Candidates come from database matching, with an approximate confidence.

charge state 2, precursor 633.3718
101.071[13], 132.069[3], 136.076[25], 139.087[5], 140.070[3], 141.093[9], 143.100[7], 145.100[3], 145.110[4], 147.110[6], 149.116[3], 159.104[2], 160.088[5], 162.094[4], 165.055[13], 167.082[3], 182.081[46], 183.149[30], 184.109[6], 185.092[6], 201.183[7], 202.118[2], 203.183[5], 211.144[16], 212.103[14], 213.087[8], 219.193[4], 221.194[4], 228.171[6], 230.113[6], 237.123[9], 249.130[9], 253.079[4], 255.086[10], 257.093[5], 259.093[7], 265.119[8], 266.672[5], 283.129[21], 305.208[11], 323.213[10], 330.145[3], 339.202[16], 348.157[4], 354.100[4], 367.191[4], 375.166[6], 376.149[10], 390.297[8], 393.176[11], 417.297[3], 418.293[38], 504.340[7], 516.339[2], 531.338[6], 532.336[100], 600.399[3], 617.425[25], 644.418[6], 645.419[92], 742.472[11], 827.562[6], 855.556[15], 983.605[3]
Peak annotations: 101.071 (immonium Q); 136.076 (immonium Y); 182.081 (y1); 183.149 (LP-CO internal); 202.118 (QT-CO internal); 211.144 (LP internal); 212.103 (QT-H2O internal); 230.113 (QT internal); 265.119 (y2-H2O); 283.129 (y2); 305.208 (tag ion); 339.202 (PIQ internal); 390.297 (a1); 393.176 (y3-H2O); 418.293 (b1); 504.340 (a2); 532.336 (b2); 617.425 (a3); 645.419 (b3); 742.472 (b4); 827.562 (a5); 855.556 (b5); 983.605 (b6)
Peptide candidates:
- (itraq8)-INLPIQTY: confident
Chemical formula: C52[13C]7H96N13[15N]O16
Bond coverage: 7 of 7
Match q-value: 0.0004
Protein match: Desmin (DES, P17661)
Position in protein: 416-423
Precursor neutral mass: 1264.729 Da
Cleavage: one end was not made by the enzyme

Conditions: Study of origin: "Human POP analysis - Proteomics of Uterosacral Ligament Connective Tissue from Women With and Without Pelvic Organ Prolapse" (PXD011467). The biological source of the sample is Homo sapiens. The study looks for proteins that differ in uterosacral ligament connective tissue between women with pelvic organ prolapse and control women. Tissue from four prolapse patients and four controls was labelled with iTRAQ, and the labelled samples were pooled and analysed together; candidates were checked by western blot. Sample conditions: material: uterosacral ligament connective tissue. Proteins were subjected to digestion with trypsin. Instrument of acquisition: Q Exactive.